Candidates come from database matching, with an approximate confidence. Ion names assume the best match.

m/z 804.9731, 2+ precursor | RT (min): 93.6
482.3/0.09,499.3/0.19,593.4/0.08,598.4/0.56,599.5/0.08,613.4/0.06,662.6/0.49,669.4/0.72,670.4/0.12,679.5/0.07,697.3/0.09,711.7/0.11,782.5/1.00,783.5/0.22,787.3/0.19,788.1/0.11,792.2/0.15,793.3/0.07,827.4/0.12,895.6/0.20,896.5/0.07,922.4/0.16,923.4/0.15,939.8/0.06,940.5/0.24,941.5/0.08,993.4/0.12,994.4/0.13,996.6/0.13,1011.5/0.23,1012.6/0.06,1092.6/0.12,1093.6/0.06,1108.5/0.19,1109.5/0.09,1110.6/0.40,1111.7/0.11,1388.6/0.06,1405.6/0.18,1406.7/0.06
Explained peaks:
598.4: y6
669.4: y7 +A
782.5: y8 +I
895.6: y9 +I
996.6: y10 +T
1110.6: y11 +N
662.6: y13++ +NV
499.3: b5
613.4: b6 +N
827.4: b8 +TI
940.5: b9 +I
1011.5: b10 +A
1108.5: b11 +P
1405.6: b14 +ALI
1092.6: y11-H2O
482.3: b5-NH3
697.3: b7-NH3
922.4: b9-H2O
993.4: b10-H2O
994.4: b10-NH3
1388.6: b14-NH3
599.5: y6 iso1
670.4: y7 iso1
783.5: y8 iso1
896.5: y9 iso1
941.5: b9 iso1
1012.6: b10 iso1
1109.5: b11 iso1
1111.7: y11 iso1
1406.7: b14 iso1
Candidate peptides:
* AVDNVNTIIAPALIGK (prob. 0.99)
PTMs: none
Elemental formula: C72H125N19O22
Mass error: +4.3 ppm
Backbone bonds with an ion: 9 of 15
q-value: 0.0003
Protein's organism: Pisum sativum
Residues whose order the peaks leave open: A1-D3, N4-V5, A12-I14, G15-K16

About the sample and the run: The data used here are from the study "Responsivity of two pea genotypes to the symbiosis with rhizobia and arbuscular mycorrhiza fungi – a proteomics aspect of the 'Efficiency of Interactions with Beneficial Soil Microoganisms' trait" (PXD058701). The analysed material came from Lathyrus oleraceus. Sample conditions: strain: k-3358 (low responsive); material: root; treatment: non-inoculated control; time: 4 weeks growth; medium: non-sterile soil. Digestion was done with trypsin. Spectra from LTQ Orbitrap, fragmentation method CID. Low-resolution MS/MS; allow 0.5 m/z on fragment masses.